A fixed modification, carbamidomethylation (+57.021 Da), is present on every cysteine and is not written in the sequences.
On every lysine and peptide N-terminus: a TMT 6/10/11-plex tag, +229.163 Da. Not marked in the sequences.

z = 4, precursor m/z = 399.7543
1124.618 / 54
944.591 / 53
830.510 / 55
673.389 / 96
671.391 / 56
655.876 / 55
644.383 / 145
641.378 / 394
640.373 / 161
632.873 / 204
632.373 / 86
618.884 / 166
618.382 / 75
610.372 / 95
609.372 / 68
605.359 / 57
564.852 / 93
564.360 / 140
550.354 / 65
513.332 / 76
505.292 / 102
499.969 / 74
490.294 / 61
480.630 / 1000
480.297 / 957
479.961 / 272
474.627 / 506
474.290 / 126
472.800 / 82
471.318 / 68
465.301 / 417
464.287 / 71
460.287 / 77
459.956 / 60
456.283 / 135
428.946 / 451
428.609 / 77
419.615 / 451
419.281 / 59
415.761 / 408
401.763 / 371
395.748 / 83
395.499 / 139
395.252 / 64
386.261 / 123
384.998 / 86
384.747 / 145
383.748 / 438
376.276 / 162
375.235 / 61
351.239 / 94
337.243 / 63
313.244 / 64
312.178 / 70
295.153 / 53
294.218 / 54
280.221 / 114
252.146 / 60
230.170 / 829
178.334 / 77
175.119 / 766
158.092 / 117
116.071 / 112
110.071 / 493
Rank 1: KNEPKHR (prob. 99%)
PTMs: only the fixed ones | Formula: C62[13C]12H125N18[15N]3O17 | Error: +0.3 ppm | Explained intensity: 35% | Bond coverage: 6 of 6 | Source protein: Small ribosomal subunit protein eS24 (RPS24, P62847) | Residues: 84-90 | Species: Homo sapiens | Neutral mass: 1594.988 Da
Fragment annotation:
* 110.071 = imm. H
* 158.092 = y1-17
* 175.119 = y1
* 230.170 = intact tag
* 294.218 = b1^2
* 295.153 = y2-17
* 312.178 = y2
* 351.239 = b2^2
* 375.235 = y4-17^2
* 383.748 = y4^2
* 395.252 = prec-18^4
* 395.499 = prec-17^4
* 395.748 = prec-17^4 13C
* 415.761 = b3^2
* 428.946 = b5^3
* 464.287 = b4^2
* 505.292 = y6^2
* 830.510 = b3

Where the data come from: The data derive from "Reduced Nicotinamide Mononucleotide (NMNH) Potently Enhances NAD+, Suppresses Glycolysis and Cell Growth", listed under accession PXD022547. Sample origin: Homo sapiens. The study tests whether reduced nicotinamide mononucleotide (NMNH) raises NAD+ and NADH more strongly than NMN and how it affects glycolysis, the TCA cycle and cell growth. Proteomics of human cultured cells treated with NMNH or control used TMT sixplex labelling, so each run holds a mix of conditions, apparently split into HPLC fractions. The sample: material: cultured cells. For digestion, trypsin was used. Fragmentation: HCD; instrument: Orbitrap Fusion Lumos.